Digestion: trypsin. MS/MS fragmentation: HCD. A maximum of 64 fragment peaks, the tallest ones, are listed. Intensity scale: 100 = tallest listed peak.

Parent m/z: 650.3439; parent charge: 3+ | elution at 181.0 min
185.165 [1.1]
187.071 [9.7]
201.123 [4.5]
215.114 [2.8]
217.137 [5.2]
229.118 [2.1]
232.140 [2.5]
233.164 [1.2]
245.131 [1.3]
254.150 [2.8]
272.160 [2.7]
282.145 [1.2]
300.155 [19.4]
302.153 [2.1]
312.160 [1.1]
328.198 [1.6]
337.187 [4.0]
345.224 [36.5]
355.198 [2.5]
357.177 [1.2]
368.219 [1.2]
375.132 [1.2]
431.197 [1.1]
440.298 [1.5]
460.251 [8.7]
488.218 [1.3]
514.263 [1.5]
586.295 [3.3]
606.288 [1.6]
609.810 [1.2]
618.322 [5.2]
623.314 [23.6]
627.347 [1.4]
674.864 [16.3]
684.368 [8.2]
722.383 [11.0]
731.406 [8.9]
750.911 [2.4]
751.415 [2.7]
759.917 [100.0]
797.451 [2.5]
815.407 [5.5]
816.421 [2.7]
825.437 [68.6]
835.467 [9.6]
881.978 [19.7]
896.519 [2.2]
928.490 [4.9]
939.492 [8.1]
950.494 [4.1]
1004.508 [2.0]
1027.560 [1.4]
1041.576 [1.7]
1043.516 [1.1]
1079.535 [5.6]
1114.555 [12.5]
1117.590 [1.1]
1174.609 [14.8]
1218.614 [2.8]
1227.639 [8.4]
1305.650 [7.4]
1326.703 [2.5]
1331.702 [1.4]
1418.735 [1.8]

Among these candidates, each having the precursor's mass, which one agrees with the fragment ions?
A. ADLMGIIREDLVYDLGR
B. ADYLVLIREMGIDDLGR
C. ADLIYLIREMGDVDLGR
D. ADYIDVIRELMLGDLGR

Answer: A
b and y ions that find a matching peak: 23 for A, 6 for B, 8 for C and 6 for D.

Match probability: 99%
Assigned peaks: 759.917 [y13++], 825.437 [y14++], 345.224 [y3+], 623.314 [y5+], 881.978 [y15++], 300.155 [b3+], 674.864 [y11++], 1114.555 [b10+], 722.383 [y6+], 187.071 [b2+], 835.467 [y7+], 731.406 [y12++], 460.251 [y4+], 1227.639 [b11+], 939.492 [y16++], 1079.535 [y9+], 618.322 [y10++], 217.137 [internal LM-CO], 201.123 [internal DL-CO], 950.494 [y8+], 1218.614 [y10-NH3+], 215.114 [y2-NH3+], 272.160 [a3+], 751.415 [y13-H2O++ isotope], 1326.703 [b12+], 232.140 [y2+], 750.911 [y13-H2O++], 229.118 [internal DL], 302.153 [internal LMG], 328.198 [y3-NH3+], 606.288 [y5-NH3+], 440.298 [internal GIIR], 514.263 [internal IRED], 1331.702 [y11-NH3+], 245.131 [internal LM], 488.218 [b5+], 282.145 [b3-H2O+], 609.810 [y10-NH3++], 431.197 [b4+], 312.160 [y5++]